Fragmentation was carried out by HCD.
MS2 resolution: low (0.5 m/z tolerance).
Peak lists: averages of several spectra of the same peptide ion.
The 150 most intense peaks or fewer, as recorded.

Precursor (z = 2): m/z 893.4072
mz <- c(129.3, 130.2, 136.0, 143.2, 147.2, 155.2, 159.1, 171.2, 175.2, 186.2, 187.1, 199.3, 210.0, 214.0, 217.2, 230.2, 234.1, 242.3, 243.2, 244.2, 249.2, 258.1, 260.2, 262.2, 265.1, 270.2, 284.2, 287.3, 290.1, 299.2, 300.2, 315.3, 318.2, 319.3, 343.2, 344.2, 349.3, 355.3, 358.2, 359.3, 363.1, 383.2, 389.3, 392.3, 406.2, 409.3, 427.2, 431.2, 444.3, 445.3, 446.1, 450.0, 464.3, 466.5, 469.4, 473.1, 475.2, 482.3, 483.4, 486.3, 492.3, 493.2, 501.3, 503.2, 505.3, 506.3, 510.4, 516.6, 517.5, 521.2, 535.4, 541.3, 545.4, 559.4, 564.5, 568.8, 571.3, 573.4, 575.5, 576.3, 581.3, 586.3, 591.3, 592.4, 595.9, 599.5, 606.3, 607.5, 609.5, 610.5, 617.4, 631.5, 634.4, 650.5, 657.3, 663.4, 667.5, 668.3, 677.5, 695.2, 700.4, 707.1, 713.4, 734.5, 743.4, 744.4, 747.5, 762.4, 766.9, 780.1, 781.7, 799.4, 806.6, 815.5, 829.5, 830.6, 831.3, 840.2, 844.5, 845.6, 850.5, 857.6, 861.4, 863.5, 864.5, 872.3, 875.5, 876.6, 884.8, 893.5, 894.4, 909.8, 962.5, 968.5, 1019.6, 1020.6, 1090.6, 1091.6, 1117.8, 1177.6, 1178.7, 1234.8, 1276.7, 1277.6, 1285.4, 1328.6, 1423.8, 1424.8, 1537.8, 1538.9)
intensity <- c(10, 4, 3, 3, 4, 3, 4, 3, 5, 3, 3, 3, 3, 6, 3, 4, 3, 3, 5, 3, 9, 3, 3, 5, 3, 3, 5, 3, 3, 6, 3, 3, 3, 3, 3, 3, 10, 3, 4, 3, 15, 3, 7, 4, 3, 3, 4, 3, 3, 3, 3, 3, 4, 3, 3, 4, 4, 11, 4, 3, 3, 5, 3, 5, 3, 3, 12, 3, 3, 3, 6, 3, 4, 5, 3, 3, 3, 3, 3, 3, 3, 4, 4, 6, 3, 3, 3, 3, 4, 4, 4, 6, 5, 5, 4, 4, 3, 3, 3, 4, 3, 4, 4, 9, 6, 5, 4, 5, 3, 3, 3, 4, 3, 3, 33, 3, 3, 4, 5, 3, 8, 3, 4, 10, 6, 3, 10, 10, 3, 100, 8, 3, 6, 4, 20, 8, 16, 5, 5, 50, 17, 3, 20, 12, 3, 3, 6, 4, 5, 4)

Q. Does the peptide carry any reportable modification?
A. Yes, this peptide carries oxidation on M2.

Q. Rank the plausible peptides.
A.
  TM(+15.99)NFVSAGVEAQADSSR, 0.99

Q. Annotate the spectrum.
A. y12 = 1177.6, y10 = 1019.6, y13 = 1276.7, y12 isotope = 1178.7, y11 = 1090.6, b3 = 363.1, b4 or y10^2 = 510.4, y13 isotope = 1277.6, a4 = 482.3, y3 = 349.3, y8 = 863.5, b2 = 249.2, y7 = 734.5, y10 isotope = 1020.6, y8 isotope = 864.5, y14 = 1423.8, y9 = 962.5, b5-NH3 = 592.4, y5 = 535.4, y11 isotope = 1091.6, y1 = 175.2, y2 = 262.2, b4-NH3 = 493.2, y15 = 1537.8, y4 = 464.3, b5 = 609.5, y15 isotope = 1538.9, y6 = 663.4, y14 isotope = 1424.8, b5-H2O = 591.3, b4-H2O = 492.3, a6 = 668.3, a5 = 581.3

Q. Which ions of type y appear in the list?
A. y1, y2, y3, y4, y5, y6, y7, y8, y9, y10, y11, y12, y13, y14 and y15.